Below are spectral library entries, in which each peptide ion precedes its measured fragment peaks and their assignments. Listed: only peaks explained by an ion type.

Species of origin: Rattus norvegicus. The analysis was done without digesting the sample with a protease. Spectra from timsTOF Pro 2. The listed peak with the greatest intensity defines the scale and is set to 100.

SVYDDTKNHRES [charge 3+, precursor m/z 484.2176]
394.123 2 int YDD
422.182 3 y10(3+)
436.216 3 y7(2+)
528.245 4 y4
642.291 10 y5
682.310 6 y11(2+)
770.384 4 y6
986.458 5 y8
1101.476 14 y9
1264.542 100 y10
Confidence: very high